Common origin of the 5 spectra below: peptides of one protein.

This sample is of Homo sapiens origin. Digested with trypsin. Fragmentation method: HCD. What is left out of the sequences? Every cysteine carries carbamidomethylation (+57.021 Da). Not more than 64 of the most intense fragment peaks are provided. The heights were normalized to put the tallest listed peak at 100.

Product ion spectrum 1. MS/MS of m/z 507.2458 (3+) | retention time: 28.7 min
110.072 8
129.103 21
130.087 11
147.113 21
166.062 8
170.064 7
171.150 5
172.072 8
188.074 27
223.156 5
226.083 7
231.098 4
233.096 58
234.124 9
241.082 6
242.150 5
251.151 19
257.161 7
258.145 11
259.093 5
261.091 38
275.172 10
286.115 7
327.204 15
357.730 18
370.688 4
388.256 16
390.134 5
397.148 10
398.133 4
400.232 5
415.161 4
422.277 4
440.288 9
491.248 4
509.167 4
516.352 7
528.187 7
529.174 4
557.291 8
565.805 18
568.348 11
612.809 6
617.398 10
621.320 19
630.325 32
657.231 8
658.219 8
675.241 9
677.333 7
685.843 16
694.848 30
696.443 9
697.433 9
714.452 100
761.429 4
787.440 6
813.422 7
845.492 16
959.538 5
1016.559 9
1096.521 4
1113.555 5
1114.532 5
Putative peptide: MEENGNMPTKLQK
Match confidence: 99%
Fragment assignments: 714.452 y6, 233.096 a2, 261.091 b2, 630.325 y11++, 694.848 y12++, 147.113 y1, 129.103 y1-H2O, 621.320 y11-H2O++, 565.805 y10++, 357.730 y6++, 388.256 y3, 845.492 y7, 685.843 y12-H2O++, 327.204 internal-PTK, 568.348 internal-PTKLQ, 258.145 y2-NH3, 130.087 y1-NH3, 617.398 y5, 275.172 y2, 675.241 b6, 1016.559 y9, 440.288 internal-PTKL, 696.443 y6-H2O, 172.072 internal-NG, 658.219 b6-NH3, 657.231 b6-H2O, 557.291 y10-NH3++, 286.115 internal-NGN, 516.352 y4, 257.161 y2-H2O, 241.082 internal-EE-H2O, 390.134 b3, 959.538 y8, 259.093 internal-EE, 242.150 internal-LQ, 231.098 internal-EE-CO, 415.161 internal-ENGN

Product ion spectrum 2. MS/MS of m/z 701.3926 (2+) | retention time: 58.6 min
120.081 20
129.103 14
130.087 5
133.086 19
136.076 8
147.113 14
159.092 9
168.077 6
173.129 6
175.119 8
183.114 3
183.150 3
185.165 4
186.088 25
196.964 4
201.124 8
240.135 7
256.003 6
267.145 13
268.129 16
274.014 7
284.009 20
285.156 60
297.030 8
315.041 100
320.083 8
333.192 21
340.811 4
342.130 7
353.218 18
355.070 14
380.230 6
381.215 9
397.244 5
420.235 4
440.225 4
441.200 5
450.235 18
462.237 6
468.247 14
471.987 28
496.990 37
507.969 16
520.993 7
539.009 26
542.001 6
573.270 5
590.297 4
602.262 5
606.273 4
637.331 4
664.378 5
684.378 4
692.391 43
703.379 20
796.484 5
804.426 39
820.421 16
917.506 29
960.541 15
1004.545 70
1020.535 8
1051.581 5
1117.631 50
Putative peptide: QGVISLTLQEWK
Match confidence: 99%
Fragment assignments: 1004.545 y8, 285.156 b3, 1117.631 y9, 692.391 precursor-H2O++, 804.426 y6, 917.506 y7, 186.088 b2, 333.192 y2, 703.379 y5, 268.129 b3-NH3, 129.103 y1-H2O, 468.247 b5-NH3, 147.113 y1, 267.145 b3-H2O, 159.092 Imm-W, 381.215 b4-NH3, 201.124 internal-IS, 168.077 b2-H2O, 462.237 y3, 173.129 internal-IS-CO, 380.230 b4-H2O, 130.087 y1-NH3, 1051.581 b10-H2O, 573.270 y4-NH3, 590.297 y4, 183.114 internal-IS-H2O

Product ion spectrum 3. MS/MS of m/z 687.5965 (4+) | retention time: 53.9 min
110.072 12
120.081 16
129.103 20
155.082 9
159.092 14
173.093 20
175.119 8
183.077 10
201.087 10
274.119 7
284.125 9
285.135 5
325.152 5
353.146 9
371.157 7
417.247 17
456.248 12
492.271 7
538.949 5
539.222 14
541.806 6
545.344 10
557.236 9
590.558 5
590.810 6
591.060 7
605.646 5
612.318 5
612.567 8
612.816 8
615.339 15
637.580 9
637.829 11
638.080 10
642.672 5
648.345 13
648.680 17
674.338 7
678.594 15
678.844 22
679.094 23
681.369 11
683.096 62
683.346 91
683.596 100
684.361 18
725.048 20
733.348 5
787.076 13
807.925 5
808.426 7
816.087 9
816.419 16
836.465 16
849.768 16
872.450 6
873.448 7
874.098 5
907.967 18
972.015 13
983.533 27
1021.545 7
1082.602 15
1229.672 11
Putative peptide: EATSWMVKAETFHFVFGSFKLER
Match confidence: 99%
Fragment assignments: 683.596 precursor-NH3++++ isotope, 683.346 precursor-NH3++++, 683.096 precursor-H2O++++, 983.533 y8, 173.093 a2, 725.048 y18+++, 907.967 y15++, 648.680 y16+++ isotope, 417.247 y3, 836.465 y7, 849.768 y21+++, 816.419 y20+++ isotope, 120.081 Imm-F, 615.339 y10++, 1082.602 y9, 159.092 Imm-W, 648.345 y16+++, 787.076 y19+++, 972.015 y16++, 110.072 Imm-H, 456.248 y11+++, 637.829 y21++++ isotope, 681.369 y17+++, 1229.672 y10, 183.077 b2-H2O, 201.087 b2, 545.344 y4, 638.080 y21++++ 2nd isotope, 557.236 b5-H2O, 816.087 y20+++, 284.125 b3-H2O, 637.580 y21++++, 612.567 y20++++ isotope, 175.119 y1, 612.816 y20++++ 2nd isotope, 1021.545 y17++, 873.448 y22+++, 274.119 internal-SW, 492.271 y8++, 808.426 y13++ isotope, 371.157 b4-H2O, 541.806 y9++, 872.450 y14++, 807.925 y13++, 605.646 y15+++, 285.135 internal-FH, 538.949 y13+++, 612.318 y20++++

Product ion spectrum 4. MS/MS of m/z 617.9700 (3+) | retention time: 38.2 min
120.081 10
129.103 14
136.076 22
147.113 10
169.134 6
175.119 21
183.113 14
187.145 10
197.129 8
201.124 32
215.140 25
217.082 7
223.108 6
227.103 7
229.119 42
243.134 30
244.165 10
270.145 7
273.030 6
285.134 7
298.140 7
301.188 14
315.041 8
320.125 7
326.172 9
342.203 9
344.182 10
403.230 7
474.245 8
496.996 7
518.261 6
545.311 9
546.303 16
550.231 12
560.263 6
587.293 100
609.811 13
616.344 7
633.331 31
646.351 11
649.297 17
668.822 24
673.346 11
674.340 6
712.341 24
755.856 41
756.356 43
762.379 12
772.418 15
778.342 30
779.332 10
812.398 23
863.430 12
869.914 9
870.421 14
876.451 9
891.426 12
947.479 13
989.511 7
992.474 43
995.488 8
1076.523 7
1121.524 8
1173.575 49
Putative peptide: LDLSSYPEATEKN[Deamidated]VER
Match confidence: 99%
Fragment assignments: 587.293 y10++, 1173.575 y10, 756.356 y13++ isotope, 229.119 b2, 755.856 y13++, 201.124 a2, 668.822 y11++, 712.341 y12++, 812.398 y14++, 136.076 Imm-Y, 175.119 y1, 870.421 y15++ isotope, 947.479 y8, 646.351 y5, 876.451 y7, 342.203 b3, 869.914 y15++, 474.245 y8++, 403.230 y3, 298.140 internal-PEA, 1076.523 y9, 227.103 internal-PE, 518.261 y4

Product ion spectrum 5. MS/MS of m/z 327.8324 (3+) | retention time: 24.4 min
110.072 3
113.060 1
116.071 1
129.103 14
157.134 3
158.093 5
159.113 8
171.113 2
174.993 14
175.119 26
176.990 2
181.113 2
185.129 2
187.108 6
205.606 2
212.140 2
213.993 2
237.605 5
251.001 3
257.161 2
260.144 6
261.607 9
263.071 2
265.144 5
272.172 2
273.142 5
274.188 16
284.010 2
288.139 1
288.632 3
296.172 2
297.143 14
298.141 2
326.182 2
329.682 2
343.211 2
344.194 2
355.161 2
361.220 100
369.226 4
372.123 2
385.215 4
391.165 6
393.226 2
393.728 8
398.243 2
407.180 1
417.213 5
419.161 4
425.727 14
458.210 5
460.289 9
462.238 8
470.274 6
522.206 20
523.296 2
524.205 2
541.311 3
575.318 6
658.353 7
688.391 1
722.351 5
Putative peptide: MKM[Oxidation]DVSVR
Match confidence: 99%
Fragment assignments: 361.220 y3, 175.119 y1, 522.206 b4, 274.188 y2, 425.727 y7++, 460.289 y4, 261.607 b4++, 393.728 y7-CH4SO++, 159.113 internal-VS-CO, 658.353 y6-CH4SO, 391.165 internal-KM[Oxidation]D, 187.108 internal-VS, 575.318 y5, 260.144 b2, 458.210 b4-CH4SO, 417.213 y7-NH3++, 158.093 y1-NH3, 722.351 y6, 263.071 internal-M[Oxidation]D, 344.194 y3-NH3, 181.113 y3++, 257.161 y2-NH3, 343.211 y3-H2O, 407.180 b3

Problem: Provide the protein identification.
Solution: EP300-interacting inhibitor of differentiation 3 (EID3, Q8N140).

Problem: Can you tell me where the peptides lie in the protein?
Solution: MKMDVSVR (1-8), EATSWMVKAETFHFVFGSFKLER (157-179), MEENGNMPTKLQK (195-207), LDLSSYPEATEKNVER (208-223), QGVISLTLQEWK (304-315).

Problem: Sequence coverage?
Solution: 22% (72 of 333 residues).